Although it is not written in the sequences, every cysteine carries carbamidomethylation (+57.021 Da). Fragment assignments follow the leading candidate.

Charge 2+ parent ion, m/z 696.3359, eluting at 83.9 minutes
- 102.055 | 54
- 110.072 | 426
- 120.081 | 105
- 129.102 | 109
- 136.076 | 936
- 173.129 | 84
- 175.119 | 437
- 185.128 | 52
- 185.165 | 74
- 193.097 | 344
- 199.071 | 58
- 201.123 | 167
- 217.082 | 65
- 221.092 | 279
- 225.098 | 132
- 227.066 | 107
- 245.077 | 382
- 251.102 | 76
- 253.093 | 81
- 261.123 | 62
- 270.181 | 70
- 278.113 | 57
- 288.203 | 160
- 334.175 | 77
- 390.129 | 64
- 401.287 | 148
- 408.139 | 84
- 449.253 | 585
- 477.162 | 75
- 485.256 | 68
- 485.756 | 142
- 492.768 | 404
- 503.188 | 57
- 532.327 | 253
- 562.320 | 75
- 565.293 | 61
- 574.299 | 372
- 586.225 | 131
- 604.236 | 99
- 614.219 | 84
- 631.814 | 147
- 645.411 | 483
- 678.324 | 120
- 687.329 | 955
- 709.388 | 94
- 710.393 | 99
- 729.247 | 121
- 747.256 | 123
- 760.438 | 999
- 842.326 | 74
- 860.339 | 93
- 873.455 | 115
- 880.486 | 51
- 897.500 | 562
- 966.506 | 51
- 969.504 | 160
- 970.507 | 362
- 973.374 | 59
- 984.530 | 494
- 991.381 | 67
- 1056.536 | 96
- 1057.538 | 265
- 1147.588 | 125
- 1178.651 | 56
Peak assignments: 175.119 (y(1) +R); 288.203 (y(2) +L); 401.287 (y(3) +L); 532.327 (y(4) +M); 645.411 (y(5) +L); 760.438 (y(6) +D); 897.500 (y(7) +H); 449.253 (y(7) 2+); 984.530 (y(8) +S); 492.768 (y(8) 2+); 1147.588 (y(9) +Y); 574.299 (y(9) 2+); 631.814 (y(10) 2+ +D); 245.077 (b(2) +ED); 408.139 (b(3) +Y); 747.256 (b(6) +SHD); 860.339 (b(7) +L); 991.381 (b(8) +M); 565.293 (y(9)-H2O 2+); 227.066 (b(2)-H2O); 390.129 (b(3)-H2O); 477.162 (b(4)-H2O); 614.219 (b(5)-H2O); 729.247 (b(6)-H2O); 842.326 (b(7)-H2O); 973.374 (b(8)-H2O); 102.055 (a(1)); 217.082 (a(2)); 687.329 (p-H2O 2+); 225.098 (internal SH); 251.102 (internal YS); 253.093 (internal HD); 503.188 (internal DYSH); 110.072 (Imm-H); 136.076 (Imm-Y)
Likeliest peptide: EDYSHDLMLLR
Chance of being right: 99%
Lower-ranked matches: none close
Modifications: none; Cleavages seen: 10 of 10; Protein: Kallikrein-1 (KLK1, P06870)

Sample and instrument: Sample: Homo sapiens. Conditions of this sample: material: saliva; clinical group: healthy; fraction: 7. MS2 fragmentation method: HCD.